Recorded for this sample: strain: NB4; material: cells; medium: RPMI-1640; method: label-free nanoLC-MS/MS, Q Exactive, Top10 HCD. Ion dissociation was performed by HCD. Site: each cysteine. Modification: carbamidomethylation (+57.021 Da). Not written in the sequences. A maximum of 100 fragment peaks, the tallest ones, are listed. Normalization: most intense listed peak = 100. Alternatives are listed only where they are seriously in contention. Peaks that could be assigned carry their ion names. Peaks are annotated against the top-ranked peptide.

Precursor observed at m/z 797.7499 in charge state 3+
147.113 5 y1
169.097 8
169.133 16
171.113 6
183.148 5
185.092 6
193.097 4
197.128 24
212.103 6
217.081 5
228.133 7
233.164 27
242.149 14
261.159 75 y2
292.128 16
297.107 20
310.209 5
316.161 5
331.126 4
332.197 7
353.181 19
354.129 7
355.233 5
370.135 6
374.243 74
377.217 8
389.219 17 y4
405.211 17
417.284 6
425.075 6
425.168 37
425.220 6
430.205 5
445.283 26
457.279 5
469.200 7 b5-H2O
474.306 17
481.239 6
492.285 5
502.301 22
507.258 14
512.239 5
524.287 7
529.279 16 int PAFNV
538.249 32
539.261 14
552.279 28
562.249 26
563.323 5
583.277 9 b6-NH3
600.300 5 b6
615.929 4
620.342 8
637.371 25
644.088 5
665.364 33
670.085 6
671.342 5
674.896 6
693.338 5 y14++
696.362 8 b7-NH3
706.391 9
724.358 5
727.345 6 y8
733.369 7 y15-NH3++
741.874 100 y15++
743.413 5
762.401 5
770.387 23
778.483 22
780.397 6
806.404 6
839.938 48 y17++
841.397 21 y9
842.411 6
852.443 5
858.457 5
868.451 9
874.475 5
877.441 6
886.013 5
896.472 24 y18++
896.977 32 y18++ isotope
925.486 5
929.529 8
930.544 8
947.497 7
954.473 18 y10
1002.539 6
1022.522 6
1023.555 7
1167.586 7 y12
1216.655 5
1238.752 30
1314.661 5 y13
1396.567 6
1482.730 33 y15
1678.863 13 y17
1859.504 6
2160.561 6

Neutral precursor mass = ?
Neutral mass = 3 × (m/z − 1.00728) = 2390.228 Da.

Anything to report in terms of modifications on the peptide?
None.

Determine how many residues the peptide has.
Residue count: 24.

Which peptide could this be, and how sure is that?
GNSDLILPVPAFNVINGGSHAGNK, probability 98%

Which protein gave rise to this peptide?
Gamma-enolase (ENO2, P09104), residues 139 to 162.

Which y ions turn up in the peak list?
y1, y2, y4, y8, y9, y10, y12, y13, y14, y15, y17 and y18.

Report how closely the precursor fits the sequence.
Calculation gives m/z 797.7520, hence an error of -2.7 ppm.